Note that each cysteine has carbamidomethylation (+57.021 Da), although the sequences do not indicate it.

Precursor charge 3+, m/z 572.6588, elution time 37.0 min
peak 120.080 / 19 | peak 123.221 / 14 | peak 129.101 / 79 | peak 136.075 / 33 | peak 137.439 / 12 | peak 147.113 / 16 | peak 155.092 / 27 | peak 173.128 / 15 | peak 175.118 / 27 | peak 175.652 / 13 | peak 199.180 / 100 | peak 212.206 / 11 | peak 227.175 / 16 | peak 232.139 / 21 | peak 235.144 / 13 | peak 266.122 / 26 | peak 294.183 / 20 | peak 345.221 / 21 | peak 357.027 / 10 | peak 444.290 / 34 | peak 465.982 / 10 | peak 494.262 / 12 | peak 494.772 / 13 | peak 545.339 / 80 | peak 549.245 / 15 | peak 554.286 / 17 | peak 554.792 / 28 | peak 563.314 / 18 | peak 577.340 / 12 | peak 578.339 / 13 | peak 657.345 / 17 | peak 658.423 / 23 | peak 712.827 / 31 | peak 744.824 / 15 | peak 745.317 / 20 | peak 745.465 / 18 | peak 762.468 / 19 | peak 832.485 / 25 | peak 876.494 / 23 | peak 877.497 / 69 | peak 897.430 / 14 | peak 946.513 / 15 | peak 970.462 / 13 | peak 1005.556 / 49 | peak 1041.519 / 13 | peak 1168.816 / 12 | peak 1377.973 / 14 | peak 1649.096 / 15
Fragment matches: {"y1 +R": 175.12, "y2 +G": 232.14, "y3 +L": 345.22, "y4 +V": 444.29, "y5 +T": 545.34, "y6 +L": 658.42, "y7 +S": 745.47, "y8 +S": 832.49, "y9 +N": 946.51, "b6": 657.35, "b10-NH3": 1041.52}
Peptide: LKEATNINSSLTVLGR (prob. 98%)
PTMs: none | Error: -1.8 ppm | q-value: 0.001 | Neutral mass: 1714.955 Da

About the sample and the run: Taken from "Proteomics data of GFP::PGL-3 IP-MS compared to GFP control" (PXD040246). organism=Caenorhabditis elegans. Recorded for this sample: material: embryos; treatment: heat stress (26 °C); extract: GFP-Trap immunoprecipitation. Proteins were cut into peptides with trypsin. MS2 spectra: HCD, acquired on Orbitrap Exploris 480.